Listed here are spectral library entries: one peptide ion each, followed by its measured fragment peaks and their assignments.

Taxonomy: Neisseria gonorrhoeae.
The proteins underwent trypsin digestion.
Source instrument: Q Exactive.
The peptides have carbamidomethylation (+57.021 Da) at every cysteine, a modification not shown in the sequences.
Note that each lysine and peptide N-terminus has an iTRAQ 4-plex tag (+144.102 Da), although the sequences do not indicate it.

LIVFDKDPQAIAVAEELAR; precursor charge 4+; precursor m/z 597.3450
(120.081,4) <imm F>
(143.118,3) <int(AV-CO)>
(145.109,7) <whole tag>
(155.118,2)
(157.134,2) <int(AI-CO)>
(158.093,3) <y1-NH3>
(169.134,1)
(171.113,3) <int(AV)>
(173.092,2) <int(AE-CO)>
(175.119,9) <y1>
(183.113,7)
(185.129,2) <int(AI)>
(201.087,5) <int(AE)>
(226.119,5) <int(PQ)>
(227.214,7)
(228.183,1)
(229.130,3) <y2-NH3>
(230.199,4) <a1>
(231.098,1) <int(EE-CO)>
(231.215,8)
(233.222,9)
(246.156,4) <y2>
(258.194,10) <b1>
(259.092,2) <int(EE)>
(288.203,7)
(291.215,3)
(297.156,3) <int(PQA)>
(300.155,1) <int(VAE)>
(312.155,2)
(330.130,5) <int(AEE)>
(342.214,2) <y3-NH3>
(343.285,1) <a2>
(354.165,1)
(357.130,2)
(359.240,8) <y3>
(371.278,11) <b2>
(388.231,6) <int(DK)>
(393.249,1)
(411.224,7)
(420.256,1)
(442.353,2) <a3>
(443.213,1) <int(AEEL)>
(470.274,1) <y4-H2O>
(470.346,13) <b3>
(488.284,14) <y4>
(503.259,3) <int(DKD)>
(510.294,1)
(519.327,3)
(551.333,2) <b7-H2O 2+>
(559.837,2)
(587.355,3)
(599.315,3) <y5-H2O>
(613.343,3) <int(KDPQ)>
(617.317,17)
(617.879,3)
(619.334,1)
(650.327,9) <int(FDKD)>
(658.393,1)
(663.886,1) <b9-H2O 2+>
(671.892,1)
(672.395,3)
(684.378,2)
(686.419,6)
(688.362,37) <y6>
(690.357,2)
(728.371,1)
(732.443,5) <b5>
(749.394,8)
(764.412,1)
(785.489,3)
(787.432,23) <y7>
(847.451,2)
(858.469,32) <y8>
(861.488,1)
(862.481,10)
(875.440,5)
(900.515,7)
(946.480,4)
(971.555,3) <y9>
(974.509,2)
(975.559,10)
(1004.644,6) <b6>
(1013.600,2)
(1042.582,3) <y10>
(1045.545,3)
(1087.589,4)
(1117.665,8)
(1119.666,100) <b7>
(1130.611,1)
(1158.622,3)
(1200.675,3)
(1216.720,9) <b8>
(1271.715,1)
(1316.781,13) <a9>
(1344.778,51) <b9>
(1387.828,3) <a10>
(1413.818,4)
(1415.825,52) <b10>
(1528.897,7) <b11>
(1599.938,5) <b12>
Confidence: near certain

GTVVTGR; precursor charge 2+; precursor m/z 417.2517
(112.087,4) <imm R-NH3>
(141.066,1)
(145.110,2) <whole tag>
(158.092,12) <y1-NH3>
(159.076,2)
(172.108,3)
(173.128,3)
(175.119,13) <y1>
(184.445,1)
(198.087,2)
(199.144,1)
(201.123,4)
(215.114,8) <y2-NH3>
(220.141,1)
(227.214,18)
(232.140,4) <y2>
(233.221,23)
(240.134,13) <int(VTG-H2O)>
(258.144,7) <int(VTG)>
(259.152,2)
(272.134,1)
(275.183,7) <a2>
(285.167,3) <b2-H2O>
(298.151,2)
(300.192,2) <int(TVV)>
(302.887,8)
(303.178,15) <b2>
(304.989,3)
(316.161,14) <y3-NH3>
(320.900,2)
(324.865,2)
(329.218,2)
(333.187,6) <y3>
(341.182,2)
(342.881,5)
(347.264,11)
(356.241,2)
(357.210,3) <int(VVTG)>
(374.252,12) <a3>
(384.237,4) <b3-H2O>
(390.826,1)
(395.238,6)
(398.836,27)
(402.247,30) <b3>
(415.228,4) <y4-NH3>
(432.256,14) <y4>
(473.320,3) <a4>
(501.315,12) <b4>
(531.325,11) <y5>
(584.351,3) <b5-H2O>
(588.346,2)
(614.362,1) <y6-H2O>
(632.371,20) <y6>
(645.366,10)
(659.441,4)
(671.381,10)
(689.393,100)
(715.434,9)
(737.807,2)
(801.501,1)
(815.483,13)
(831.490,1)
(833.495,99) <precursor>
Confidence: near certain

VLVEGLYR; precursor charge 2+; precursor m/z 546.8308
(112.087,2) <imm R-NH3>
(118.118,1)
(120.081,2)
(136.076,19) <imm Y>
(145.109,47) <whole tag>
(158.092,7) <y1-NH3>
(171.113,2)
(175.119,20) <y1>
(183.149,5)
(185.165,8)
(187.071,3)
(199.180,7)
(206.092,6)
(211.144,1)
(213.160,10)
(216.183,16) <a1>
(227.176,3)
(229.118,3)
(229.208,51)
(230.199,7)
(231.215,67)
(233.222,74)
(244.177,17) <b1>
(249.159,2)
(258.193,11)
(281.222,1)
(286.140,9) <int(VEG)>
(291.215,13)
(300.155,6) <int(EGL)>
(301.199,5)
(321.155,18) <y2-NH3>
(338.181,2) <y2>
(357.261,14) <b2>
(371.229,4)
(371.277,4)
(388.231,2)
(399.224,7) <int(LVEG)>
(402.246,7)
(416.226,2)
(420.258,18)
(428.336,3) <a3>
(434.239,3) <y3-NH3>
(454.316,6)
(455.359,3)
(456.330,7) <b3>
(472.325,5)
(478.280,1)
(484.313,2)
(491.262,5) <y4-NH3>
(498.294,1)
(508.288,34) <y4>
(512.309,1)
(535.286,13)
(582.348,1)
(585.372,4) <b4>
(611.358,3)
(619.320,4) <y5-H2O>
(620.304,4) <y5-NH3>
(637.330,20) <y5>
(642.396,14) <b5>
(663.379,6)
(682.353,1)
(727.480,1) <a6>
(736.397,32) <y6>
(743.026,7)
(743.166,2)
(743.348,1)
(745.438,11)
(755.472,1) <b6>
(807.481,7)
(809.503,1)
(810.439,9)
(832.461,3) <y7-NH3>
(846.482,3)
(849.482,75) <y7>
(874.480,1)
(923.533,1)
(931.531,2)
(948.552,100)
(954.550,29)
(959.547,3)
(1020.588,14)
(1067.636,4)
(1068.653,1)
(1092.655,41) <precursor>
(1121.641,1)
(1164.684,43)
(1265.733,13)
(1492.905,3)
Confidence: near certain

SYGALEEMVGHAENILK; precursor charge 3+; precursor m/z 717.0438
(110.072,52) <imm H>
(120.081,27)
(136.076,22) <imm Y>
(145.109,34) <whole tag>
(157.134,4)
(158.092,4)
(163.119,9)
(167.093,8)
(175.119,29)
(195.088,10)
(201.123,13)
(204.146,4) <a1>
(209.103,8)
(227.214,70)
(228.183,11)
(229.118,10)
(231.215,75)
(232.141,16) <b1>
(233.222,92)
(260.136,7)
(271.175,8)
(288.203,5)
(291.215,100) <y1>
(300.155,8)
(317.176,11)
(349.664,29)
(357.263,4)
(362.252,10)
(388.269,20)
(400.188,9)
(401.228,5)
(404.299,53) <y2>
(414.186,41)
(440.274,4)
(449.723,9)
(452.230,17) <b3>
(463.721,20)
(472.326,26)
(495.270,13) <a4>
(505.385,5)
(517.381,9) <y3>
(523.265,63) <b4>
(528.245,17)
(572.352,4)
(583.297,5)
(585.373,22)
(585.755,51)
(587.347,14)
(589.295,16)
(597.346,5)
(622.301,8)
(631.426,16) <y4>
(636.350,39) <b5>
(645.815,5)
(660.312,9)
(664.275,5)
(690.344,8)
(698.322,13)
(700.439,15)
(702.384,5)
(705.994,4)
(707.925,4)
(723.278,5)
(741.818,4)
(743.023,21)
(744.282,5)
(760.472,21) <y5>
(765.390,50) <b6>
(771.478,46)
(777.373,5)
(816.871,5) <b14 2+>
(827.363,26)
(831.511,53) <y6>
(842.474,9)
(870.545,29)
(871.530,5)
(876.423,6) <b7-H2O>
(891.401,4)
(893.422,5)
(894.434,90) <b7>
(915.558,4)
(923.475,14)
(924.460,5)
(926.438,13)
(953.436,4)
(962.433,10)
(968.565,14) <y7>
(1003.006,5)
(1003.501,8)
(1025.482,12) <b8>
(1025.572,12) <y8>
(1026.429,7)
(1043.563,6)
(1056.549,7)
(1124.541,4) <b9>
(1170.509,16)
(1181.564,12) <b10>
(1500.670,5) <b13-H2O>
(1614.733,19) <b14-H2O>
(2149.108,76)
Confidence: near certain

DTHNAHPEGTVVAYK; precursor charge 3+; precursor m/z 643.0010
(110.070,26) <imm H>
(145.109,13) <whole tag>
(163.122,18)
(175.119,7)
(199.107,5)
(227.103,8)
(227.214,44)
(228.184,3)
(231.215,42)
(233.221,43)
(239.114,5)
(260.136,2) <b1>
(267.192,9)
(274.189,12) <y1-NH3>
(284.124,5)
(291.216,28) <y1>
(301.199,3)
(304.161,21)
(313.197,15)
(335.180,10)
(348.241,2)
(367.161,8)
(385.171,2)
(397.198,2)
(435.272,6)
(454.280,19) <y2>
(454.742,2)
(460.821,9)
(470.249,3) <a3>
(478.833,7)
(482.803,6)
(491.282,8)
(498.243,5) <b3>
(500.816,11)
(511.757,8)
(525.316,28) <y3>
(528.807,8)
(529.769,3)
(549.286,14)
(550.791,8)
(571.269,28)
(588.676,3)
(594.279,7) <b4-H2O>
(609.343,6)
(612.283,27) <b4>
(624.393,10) <y4>
(633.825,5)
(667.380,2)
(683.322,26) <b5>
(689.371,9)
(697.398,22)
(701.364,2)
(719.386,6)
(723.447,7) <y5>
(741.577,3)
(742.720,11)
(742.859,10)
(744.073,2)
(758.924,2)
(759.894,3)
(774.372,2)
(792.387,19) <a6>
(795.402,3)
(815.914,5)
(820.380,9) <b6>
(863.516,3) <y7-H2O>
(867.522,3)
(876.461,6)
(881.514,13) <y7>
(883.510,13)
(891.462,3)
(892.511,3)
(893.007,8)
(905.509,7)
(913.448,6)
(931.461,3)
(953.002,4)
(971.484,19)
(998.499,4)
(1100.563,2)
(1107.615,9) <y9>
(1108.604,3)
(1139.731,12)
(1140.686,3)
(1214.682,3)
(1237.651,21)
(1250.645,11)
(1267.654,58)
(1286.652,15)
(1493.806,12)
(1599.936,3)
(1600.891,3)
(1621.892,15)
(1744.012,20)
(1766.008,86)
(1766.984,12)
(1777.926,29)
(1903.003,57)
(1908.025,24)
(1928.135,100)
Confidence: near certain